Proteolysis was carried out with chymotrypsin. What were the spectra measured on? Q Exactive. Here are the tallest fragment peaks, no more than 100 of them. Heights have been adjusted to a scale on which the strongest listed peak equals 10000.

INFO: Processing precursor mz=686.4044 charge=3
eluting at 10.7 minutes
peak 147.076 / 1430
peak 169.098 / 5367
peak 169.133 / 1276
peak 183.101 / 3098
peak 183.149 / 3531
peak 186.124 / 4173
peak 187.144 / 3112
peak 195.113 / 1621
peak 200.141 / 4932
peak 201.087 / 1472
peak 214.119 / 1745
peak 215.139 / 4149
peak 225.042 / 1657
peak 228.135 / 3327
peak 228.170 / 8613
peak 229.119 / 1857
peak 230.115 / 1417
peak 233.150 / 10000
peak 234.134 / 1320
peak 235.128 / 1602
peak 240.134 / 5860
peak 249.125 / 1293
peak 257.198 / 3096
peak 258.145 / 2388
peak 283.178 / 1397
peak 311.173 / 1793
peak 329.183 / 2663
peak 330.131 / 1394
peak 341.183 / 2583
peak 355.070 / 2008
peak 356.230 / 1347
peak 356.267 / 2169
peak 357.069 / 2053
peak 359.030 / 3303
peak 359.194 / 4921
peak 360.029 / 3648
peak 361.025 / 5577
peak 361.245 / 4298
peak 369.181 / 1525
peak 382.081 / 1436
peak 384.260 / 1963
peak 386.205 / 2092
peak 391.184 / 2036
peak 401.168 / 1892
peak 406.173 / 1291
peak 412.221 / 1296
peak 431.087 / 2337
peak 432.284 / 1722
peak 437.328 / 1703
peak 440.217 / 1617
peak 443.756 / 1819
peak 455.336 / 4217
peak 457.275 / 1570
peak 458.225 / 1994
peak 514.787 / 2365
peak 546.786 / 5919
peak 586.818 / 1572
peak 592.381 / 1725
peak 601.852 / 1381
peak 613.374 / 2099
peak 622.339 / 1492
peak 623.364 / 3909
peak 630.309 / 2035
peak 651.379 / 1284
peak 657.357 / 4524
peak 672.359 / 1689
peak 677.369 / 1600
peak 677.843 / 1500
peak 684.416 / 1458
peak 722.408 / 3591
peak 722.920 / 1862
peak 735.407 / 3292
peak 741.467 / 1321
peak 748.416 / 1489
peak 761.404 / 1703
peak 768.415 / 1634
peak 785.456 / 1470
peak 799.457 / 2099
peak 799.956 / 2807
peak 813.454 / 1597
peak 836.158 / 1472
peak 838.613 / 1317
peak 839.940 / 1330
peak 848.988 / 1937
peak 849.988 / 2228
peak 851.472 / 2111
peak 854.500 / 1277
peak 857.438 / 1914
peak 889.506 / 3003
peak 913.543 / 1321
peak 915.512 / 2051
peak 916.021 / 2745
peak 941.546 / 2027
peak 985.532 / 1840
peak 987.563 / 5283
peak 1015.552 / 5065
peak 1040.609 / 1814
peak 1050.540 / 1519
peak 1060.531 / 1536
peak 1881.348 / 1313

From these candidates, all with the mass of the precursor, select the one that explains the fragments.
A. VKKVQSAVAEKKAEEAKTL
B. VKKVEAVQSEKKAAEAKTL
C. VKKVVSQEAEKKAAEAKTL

Candidate A, VKKVQSAVAEKKAEEAKTL. Matched b and y ions by option: 15 for A, 10 for B and 10 for C.

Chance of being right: 99%
Identified fragments:
215.139: y2-H2O
228.170: b2
233.150: y2
240.134: internal-SAV-H2O
258.145: internal-SAV
311.173: internal-AEK-H2O
329.183: internal-AEK
330.131: internal-AEE
356.230: internal-KVQ
356.267: b3
361.245: y3
386.205: internal-VQSA
401.168: internal-AEEA
432.284: y4
437.328: b4-H2O
455.336: b4
457.275: internal-AEKK
458.225: internal-KAEE
672.359: y6-H2O
684.416: b13++
741.467: b7
761.404: y7
813.454: b15++
848.988: b16++
851.472: y16++
889.506: y8
915.512: y17++
916.021: y17++ 13C
1040.609: b10